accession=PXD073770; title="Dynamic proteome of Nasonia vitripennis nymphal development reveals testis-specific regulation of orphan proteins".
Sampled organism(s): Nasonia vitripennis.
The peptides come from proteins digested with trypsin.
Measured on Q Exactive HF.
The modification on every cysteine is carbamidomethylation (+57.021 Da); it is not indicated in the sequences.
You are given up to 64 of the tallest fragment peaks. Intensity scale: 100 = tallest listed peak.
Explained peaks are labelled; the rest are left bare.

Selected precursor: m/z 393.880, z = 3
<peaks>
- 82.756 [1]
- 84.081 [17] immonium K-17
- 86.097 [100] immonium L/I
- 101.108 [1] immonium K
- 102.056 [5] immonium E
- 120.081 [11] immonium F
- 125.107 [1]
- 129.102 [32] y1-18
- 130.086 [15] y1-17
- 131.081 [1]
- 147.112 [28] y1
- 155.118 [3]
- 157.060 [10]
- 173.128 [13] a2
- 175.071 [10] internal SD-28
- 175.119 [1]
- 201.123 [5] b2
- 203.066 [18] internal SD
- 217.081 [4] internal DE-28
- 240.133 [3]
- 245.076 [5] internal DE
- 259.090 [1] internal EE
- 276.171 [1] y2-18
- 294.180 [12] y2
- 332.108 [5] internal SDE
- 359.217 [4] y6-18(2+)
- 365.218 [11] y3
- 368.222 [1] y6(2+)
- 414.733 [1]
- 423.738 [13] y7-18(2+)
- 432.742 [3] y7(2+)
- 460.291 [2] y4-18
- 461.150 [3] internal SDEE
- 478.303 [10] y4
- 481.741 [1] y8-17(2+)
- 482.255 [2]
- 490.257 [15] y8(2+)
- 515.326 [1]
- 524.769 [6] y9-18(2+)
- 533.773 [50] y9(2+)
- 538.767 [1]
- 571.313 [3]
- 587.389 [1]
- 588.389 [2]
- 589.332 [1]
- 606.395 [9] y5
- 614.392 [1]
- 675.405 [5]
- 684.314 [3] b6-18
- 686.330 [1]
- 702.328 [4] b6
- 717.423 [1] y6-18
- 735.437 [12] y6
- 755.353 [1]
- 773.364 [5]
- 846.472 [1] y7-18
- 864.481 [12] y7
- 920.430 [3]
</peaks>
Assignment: LSDEEKLAFK
Reliability: 0.99
Alternatives: none
Modified residues: none | Formula: C53H86N12O18 | Monoisotopic mass: 1178.6183 Da | Intensity explained: 90% | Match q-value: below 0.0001 | Species: Nasonia vitripennis | Neutral mass: 1178.618 Da